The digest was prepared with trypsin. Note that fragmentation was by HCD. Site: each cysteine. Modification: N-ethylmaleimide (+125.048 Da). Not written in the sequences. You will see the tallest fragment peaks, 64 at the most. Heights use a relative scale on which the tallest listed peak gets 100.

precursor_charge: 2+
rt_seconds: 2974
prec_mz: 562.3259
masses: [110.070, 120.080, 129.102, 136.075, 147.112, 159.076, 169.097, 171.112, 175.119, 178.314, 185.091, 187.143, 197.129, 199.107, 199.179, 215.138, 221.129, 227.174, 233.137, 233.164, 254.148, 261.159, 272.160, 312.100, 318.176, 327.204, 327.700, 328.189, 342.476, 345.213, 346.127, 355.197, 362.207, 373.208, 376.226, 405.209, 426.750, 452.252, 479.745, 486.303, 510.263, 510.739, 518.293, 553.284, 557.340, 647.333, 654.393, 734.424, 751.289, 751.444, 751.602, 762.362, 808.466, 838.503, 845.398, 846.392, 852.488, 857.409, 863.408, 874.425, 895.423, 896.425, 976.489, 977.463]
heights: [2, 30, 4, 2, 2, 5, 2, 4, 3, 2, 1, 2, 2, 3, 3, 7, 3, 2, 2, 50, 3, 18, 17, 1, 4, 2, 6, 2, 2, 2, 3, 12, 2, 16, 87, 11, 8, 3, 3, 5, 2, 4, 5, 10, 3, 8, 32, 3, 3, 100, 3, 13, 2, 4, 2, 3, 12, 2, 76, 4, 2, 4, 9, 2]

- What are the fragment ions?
  159.08 = b2 | 169.10 = int(PA) | 171.11 = int(GL) | 175.12 = y1 | 187.14 = int(LT-CO) | 197.13 = int(LT-H2O) | 199.11 = int(TP) | 215.14 = int(LT) | 254.15 = b3-H2O | 272.16 = b3 | 327.70 = y6(2+) | 345.21 = a4 | 355.20 = b4-H2O | 373.21 = b4 | 376.23 = y7(2+) | 426.75 = y8(2+) | 452.25 = b5-H2O | 486.30 = y4 | 557.34 = y5 | 654.39 = y6 | 734.42 = y7-NH3 | 751.44 = y7 | 852.49 = y8

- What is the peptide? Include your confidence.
  TGLTPPAPTIR
Est. probability: 99%
Further peaks fit a co-eluting peptide: FLTDEISGNK (2+, m/z 562.28): 147.11 = y1 | 261.16 = b2 | 318.18 = y3 | 362.21 = b3 | 405.21 = y4 | 518.29 = y5 | 647.33 = y6 | 762.36 = y7 | 863.41 = b8 | 976.49 = y9